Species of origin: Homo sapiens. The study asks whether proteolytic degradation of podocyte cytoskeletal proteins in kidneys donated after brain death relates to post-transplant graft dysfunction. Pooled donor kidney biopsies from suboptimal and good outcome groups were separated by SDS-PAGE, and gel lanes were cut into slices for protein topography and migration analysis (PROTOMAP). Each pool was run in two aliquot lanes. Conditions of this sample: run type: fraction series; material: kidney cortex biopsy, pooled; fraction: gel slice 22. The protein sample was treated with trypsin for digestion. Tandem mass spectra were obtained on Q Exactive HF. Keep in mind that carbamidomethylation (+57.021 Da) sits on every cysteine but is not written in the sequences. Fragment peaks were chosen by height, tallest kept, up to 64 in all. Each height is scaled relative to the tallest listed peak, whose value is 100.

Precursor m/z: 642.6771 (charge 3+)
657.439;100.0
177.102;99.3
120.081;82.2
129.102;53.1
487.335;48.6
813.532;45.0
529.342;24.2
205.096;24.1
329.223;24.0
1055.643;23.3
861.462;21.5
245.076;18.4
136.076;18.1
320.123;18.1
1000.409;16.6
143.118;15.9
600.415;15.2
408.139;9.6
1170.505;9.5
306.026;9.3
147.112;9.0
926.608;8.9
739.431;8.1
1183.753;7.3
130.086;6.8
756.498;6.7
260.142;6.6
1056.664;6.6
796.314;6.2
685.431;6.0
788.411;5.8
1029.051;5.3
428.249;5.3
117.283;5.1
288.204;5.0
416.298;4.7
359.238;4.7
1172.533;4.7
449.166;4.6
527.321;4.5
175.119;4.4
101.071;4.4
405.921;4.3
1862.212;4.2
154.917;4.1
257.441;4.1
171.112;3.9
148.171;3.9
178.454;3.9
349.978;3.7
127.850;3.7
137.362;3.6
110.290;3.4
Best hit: GFDEYMKELGVGIALRK (prob. 0.99)
Mods: none; Calculated mass: 1925.0081 Da; Backbone bonds with an ion: 13 of 16; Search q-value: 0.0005; Protein's organism: Homo sapiens; Observed mass: 1925.009 Da
Assigned peaks: y(6) (657.439) | a(2) (177.102) | imm. F (120.081) | y(1)-18 (129.102) | y(4) (487.335) | y(8) (813.532) | b(2) (205.096) | y(6)(2+) (329.223) | y(10) (1055.643) | y(15)(2+) (861.462) | internal DE (245.076) | imm. Y (136.076) | b(3) (320.123) | b(8) (1000.409) | internal LG-28 (143.118) | y(5) (600.415) | internal DEY (408.139) | b(10) (1170.505) | y(1) (147.112) | y(9) (926.608) | y(13)(2+) (739.431) | y(11) (1183.753) | y(1)-17 (130.086) | y(7) (756.498) | internal MK (260.142) | internal KELG (428.249) | y(3) (416.298) | b(4) (449.166) | internal LG (171.112)